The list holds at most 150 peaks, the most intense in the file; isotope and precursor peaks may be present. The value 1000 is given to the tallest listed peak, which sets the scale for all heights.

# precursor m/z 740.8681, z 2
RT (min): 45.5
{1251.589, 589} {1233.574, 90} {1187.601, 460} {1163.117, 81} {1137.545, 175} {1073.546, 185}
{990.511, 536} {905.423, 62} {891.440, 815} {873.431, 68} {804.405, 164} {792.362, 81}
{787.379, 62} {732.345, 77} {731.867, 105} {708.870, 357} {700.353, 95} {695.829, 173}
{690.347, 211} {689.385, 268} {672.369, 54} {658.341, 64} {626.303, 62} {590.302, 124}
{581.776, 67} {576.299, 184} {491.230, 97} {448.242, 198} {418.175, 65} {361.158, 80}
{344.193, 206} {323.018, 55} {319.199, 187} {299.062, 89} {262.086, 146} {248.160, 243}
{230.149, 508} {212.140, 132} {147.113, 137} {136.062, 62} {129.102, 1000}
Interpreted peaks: y1-18 (129.102); y1 (147.113); b2-18 (212.140); b2 (230.149); y2 (248.160); internal NM[+15.9949] (262.086); y3 (319.199); b3 (344.193); y4 (448.242); b4 (491.230); y5 (576.299); b10^2 (581.776); b5 (590.302); y11^2 (626.303); y6 (689.385); y12^2 (690.347); p-64^2 (708.870); p-18^2 (731.867); y7-17 (787.379); b7 (792.362); y7 (804.405); y8-18 (873.431); y8 (891.440); y9 (990.511); y10-64 (1073.546); y10 (1137.545); b11 (1233.574); y11 (1251.589)
Best match: TKNM[+15.9949]VSDIQEATK
P(correct): 99%
Chemical formula: C60H105N17O24S
Precursor error: -1.5 ppm
Share of listed intensity explained: 83%
Bonds covered: 12 of 12
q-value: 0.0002
From protein: Alcohol dehydrogenase 3, mitochondrial (ADH3, P07246)
Location: 252-264
Taxon: Saccharomyces cerevisiae
Order not fixed by the main ion series: none

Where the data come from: Species: Saccharomyces cerevisiae. Proteins were cut into peptides with trypsin. The measurements were made on Orbitrap Exploris 480.